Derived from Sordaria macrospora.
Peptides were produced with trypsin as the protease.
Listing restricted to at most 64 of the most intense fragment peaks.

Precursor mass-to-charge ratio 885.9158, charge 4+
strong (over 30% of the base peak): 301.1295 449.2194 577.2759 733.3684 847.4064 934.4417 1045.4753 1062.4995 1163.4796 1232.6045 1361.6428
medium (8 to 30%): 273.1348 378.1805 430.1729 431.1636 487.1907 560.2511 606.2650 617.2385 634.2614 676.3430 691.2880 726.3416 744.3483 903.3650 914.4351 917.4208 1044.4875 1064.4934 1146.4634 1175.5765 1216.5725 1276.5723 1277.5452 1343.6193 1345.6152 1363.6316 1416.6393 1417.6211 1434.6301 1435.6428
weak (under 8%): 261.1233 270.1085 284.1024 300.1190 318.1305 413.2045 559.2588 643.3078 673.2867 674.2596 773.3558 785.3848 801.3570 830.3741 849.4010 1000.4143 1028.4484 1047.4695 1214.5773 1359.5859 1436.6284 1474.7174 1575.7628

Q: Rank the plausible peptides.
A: NWEGFGPDPYLTGIAMSETIEGIQSNGVQAC[Carbamidomethyl]AK
Est. probability: 99%
Competing matches: none found

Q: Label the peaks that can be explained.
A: 378.1805 [y3], 449.2194 [y4], 577.2759 [y5], 676.3430 [y6], 733.3684 [y7], 847.4064 [y8], 934.4417 [y9], 1062.4995 [y10], 1175.5765 [y11], 1232.6045 [y12], 1361.6428 [y13], 1474.7174 [y14], 1575.7628 [y15], 301.1295 [b2], 430.1729 [b3], 487.1907 [b4], 634.2614 [b5], 691.2880 [b6], 903.3650 [b8], 1000.4143 [b9], 1163.4796 [b10], 1276.5723 [b11], 1434.6301 [b13], 560.2511 [y5-17], 830.3741 [y8-17], 917.4208 [y9-17], 1044.4875 [y10-18], 1045.4753 [y10-17], 1214.5773 [y12-18], 1343.6193 [y13-18], 284.1024 [b2-17], 617.2385 [b5-17], 674.2596 [b6-17], 1146.4634 [b10-17], 1359.5859 [b12-18], 1416.6393 [b13-18], 1417.6211 [b13-17], 273.1348 [a2], 606.2650 [a5], 261.1233 [PY internal], 270.1085 [GPD internal], 300.1190 [SET-18 internal], 318.1305 [SET internal], 1435.6428 [b13+i]

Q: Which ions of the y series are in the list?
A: y3, y4, y5, y6, y7, y8, y9, y10, y11, y12, y13, y14 and y15.